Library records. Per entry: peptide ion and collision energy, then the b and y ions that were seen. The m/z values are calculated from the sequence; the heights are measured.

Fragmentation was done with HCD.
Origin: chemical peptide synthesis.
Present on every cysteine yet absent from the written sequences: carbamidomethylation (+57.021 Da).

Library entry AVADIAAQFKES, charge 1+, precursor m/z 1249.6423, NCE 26
357.177 / 13 "b4"
363.187 / 11 "y3"
470.261 / 21 "b5"
510.256 / 13 "y4"
541.298 / 29 "b6"
612.335 / 36 "b7"
638.314 / 36 "y5"
709.352 / 36 "y6"
740.394 / 47 "b8"
780.389 / 31 "y7"
887.462 / 58 "b9"
893.473 / 21 "y8"
1008.500 / 8 "y9"
1015.557 / 12 "b10"
1079.537 / 11 "y10"
1144.600 / 100 "b11"

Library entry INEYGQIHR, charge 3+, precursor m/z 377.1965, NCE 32
156.593 / 3 "y2 2+"
175.119 / 57 "y1"
213.135 / 2 "y3 2+"
228.134 / 7 "b2"
277.164 / 1 "y4 2+"
305.675 / 15 "y5 2+"
312.178 / 51 "y2"
357.177 / 2 "b3"
387.206 / 9 "y6 2+"
425.262 / 43 "y3"
451.728 / 1 "y7 2+"
508.749 / 1 "y8 2+"
553.320 / 16 "y4"
610.342 / 100 "y5"
773.405 / 48 "y6"
902.448 / 3 "y7"

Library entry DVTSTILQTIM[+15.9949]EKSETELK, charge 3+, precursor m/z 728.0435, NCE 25
147.113 / 8 "y1"
215.103 / 44 "b2"
260.197 / 6 "y2"
316.150 / 22 "b3"
504.230 / 3 "b5"
555.771 / 5 "y9 2+"
612.313 / 5 "y10 2+"
617.314 / 6 "b6"
619.330 / 2 "y5"
662.837 / 12 "y11 2+"
726.866 / 22 "y12 2+"
730.398 / 2 "b7"
783.408 / 57 "y13 2+"
839.950 / 31 "y14 2+"
890.474 / 27 "y15 2+"
933.990 / 45 "y16 2+"
984.514 / 100 "y17 2+"

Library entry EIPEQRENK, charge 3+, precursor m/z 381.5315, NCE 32
147.113 / 94 "y1"
402.204 / 25 "y6 2+"
450.730 / 100 "y7 2+"
674.358 / 50 "y5"
803.401 / 54 "y6"